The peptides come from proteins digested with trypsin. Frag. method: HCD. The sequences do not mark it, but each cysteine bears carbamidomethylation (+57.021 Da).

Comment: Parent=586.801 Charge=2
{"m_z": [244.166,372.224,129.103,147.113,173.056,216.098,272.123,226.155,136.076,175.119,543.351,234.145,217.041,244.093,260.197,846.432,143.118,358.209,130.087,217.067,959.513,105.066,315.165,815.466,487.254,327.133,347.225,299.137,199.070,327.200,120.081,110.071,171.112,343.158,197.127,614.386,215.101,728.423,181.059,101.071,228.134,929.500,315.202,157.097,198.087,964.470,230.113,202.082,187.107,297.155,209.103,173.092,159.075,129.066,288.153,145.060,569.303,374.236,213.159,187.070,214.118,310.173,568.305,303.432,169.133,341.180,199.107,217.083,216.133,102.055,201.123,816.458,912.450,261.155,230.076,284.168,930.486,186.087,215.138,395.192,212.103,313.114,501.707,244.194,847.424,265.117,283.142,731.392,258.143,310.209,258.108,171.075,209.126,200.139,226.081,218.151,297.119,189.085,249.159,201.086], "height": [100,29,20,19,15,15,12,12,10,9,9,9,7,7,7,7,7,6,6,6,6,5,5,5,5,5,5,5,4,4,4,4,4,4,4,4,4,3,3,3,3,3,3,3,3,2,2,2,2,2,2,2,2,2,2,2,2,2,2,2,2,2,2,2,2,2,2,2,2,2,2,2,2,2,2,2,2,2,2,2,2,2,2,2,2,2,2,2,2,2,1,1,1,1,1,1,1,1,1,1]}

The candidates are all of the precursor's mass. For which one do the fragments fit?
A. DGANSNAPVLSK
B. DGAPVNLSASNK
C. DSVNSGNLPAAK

It is A, DGANSNAPVLSK.

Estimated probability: 99%
Annotated peaks: y1-H2O at 129.103, y1-NH3 at 130.087, a2 at 145.060, y1 at 147.113, b2 at 173.056, a3 at 216.098, y2-H2O at 216.133, b3-H2O at 226.081, y2 at 234.145, b3 at 244.093, internal NAP at 283.142, y3 at 347.225, y5 at 543.351, y6 at 614.386, y7 at 728.423, y8 at 815.466, y9 at 929.500